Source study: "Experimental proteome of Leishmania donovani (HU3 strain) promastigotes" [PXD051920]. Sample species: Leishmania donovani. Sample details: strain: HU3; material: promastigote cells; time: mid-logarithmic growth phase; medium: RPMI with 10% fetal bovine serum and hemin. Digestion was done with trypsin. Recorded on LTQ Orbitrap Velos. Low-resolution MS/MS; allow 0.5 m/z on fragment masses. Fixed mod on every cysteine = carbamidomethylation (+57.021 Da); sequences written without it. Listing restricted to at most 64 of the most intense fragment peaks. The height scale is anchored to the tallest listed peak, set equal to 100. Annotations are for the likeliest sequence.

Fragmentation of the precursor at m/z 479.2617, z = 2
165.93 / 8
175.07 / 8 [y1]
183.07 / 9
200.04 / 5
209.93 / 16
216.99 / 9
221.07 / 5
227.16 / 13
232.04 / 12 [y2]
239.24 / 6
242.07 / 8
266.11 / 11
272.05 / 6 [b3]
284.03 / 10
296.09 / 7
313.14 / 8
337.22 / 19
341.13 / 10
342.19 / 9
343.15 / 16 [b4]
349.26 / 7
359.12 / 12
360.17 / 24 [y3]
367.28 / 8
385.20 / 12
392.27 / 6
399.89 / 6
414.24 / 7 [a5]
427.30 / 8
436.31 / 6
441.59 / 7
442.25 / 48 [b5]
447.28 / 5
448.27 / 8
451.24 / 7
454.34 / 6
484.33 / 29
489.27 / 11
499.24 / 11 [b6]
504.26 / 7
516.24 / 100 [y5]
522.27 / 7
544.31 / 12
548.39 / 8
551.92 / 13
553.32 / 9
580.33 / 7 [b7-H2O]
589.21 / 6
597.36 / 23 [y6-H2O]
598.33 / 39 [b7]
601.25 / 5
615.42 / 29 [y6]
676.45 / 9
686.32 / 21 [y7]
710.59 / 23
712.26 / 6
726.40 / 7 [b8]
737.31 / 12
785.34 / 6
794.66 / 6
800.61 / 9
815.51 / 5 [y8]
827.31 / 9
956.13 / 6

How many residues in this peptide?
It has 10 residues.

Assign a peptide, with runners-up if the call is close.
  AAEAVGVQGR (very high)

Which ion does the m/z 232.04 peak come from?
The peak at m/z 232.04 is assigned to y2, which represents the last 2 residues (GR), charge 1+.